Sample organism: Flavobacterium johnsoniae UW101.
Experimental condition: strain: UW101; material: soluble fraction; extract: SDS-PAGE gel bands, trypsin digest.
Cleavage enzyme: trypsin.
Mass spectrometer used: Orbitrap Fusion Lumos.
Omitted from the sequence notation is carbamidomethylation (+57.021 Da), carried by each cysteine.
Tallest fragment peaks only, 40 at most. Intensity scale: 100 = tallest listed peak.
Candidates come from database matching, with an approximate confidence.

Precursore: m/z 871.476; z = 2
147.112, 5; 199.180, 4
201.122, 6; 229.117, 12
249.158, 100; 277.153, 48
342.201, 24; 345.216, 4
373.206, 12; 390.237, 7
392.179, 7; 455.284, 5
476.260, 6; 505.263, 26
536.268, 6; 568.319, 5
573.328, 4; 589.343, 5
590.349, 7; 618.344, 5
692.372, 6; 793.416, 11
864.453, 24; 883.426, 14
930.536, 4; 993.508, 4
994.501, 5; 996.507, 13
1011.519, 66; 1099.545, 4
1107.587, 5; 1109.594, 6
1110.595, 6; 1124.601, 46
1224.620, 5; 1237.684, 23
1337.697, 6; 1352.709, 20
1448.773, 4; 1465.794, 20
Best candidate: YILDIIFATRYPEK (confidence 99%)
Mods: none
Theoretical neutral mass: 1740.9451 Da
Intensity explained: 84%
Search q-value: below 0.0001
Source protein: ATPase associated with various cellular activities, AAA_3 (Fjoh_0715, A5FM23)
Position in protein: 239-252
Taxon: Flavobacterium johnsoniae
Assigned peaks: {"147.112": "y1", "373.206": "y3", "536.268": "y4", "692.372": "y5", "793.416": "y6", "864.453": "y7", "1011.519": "y8", "1124.601": "y9", "1237.684": "y10", "1352.709": "y11", "1465.794": "y12", "277.153": "b2", "390.237": "b3", "505.263": "b4", "618.344": "b5", "993.508": "y8-18", "994.501": "y8-17", "1448.773": "b12-18", "249.158": "a2", "590.349": "a5", "201.122": "internal LD-28", "229.117": "internal LD", "342.201": "internal ILD", "455.284": "internal ILDI", "476.260": "internal FATR"}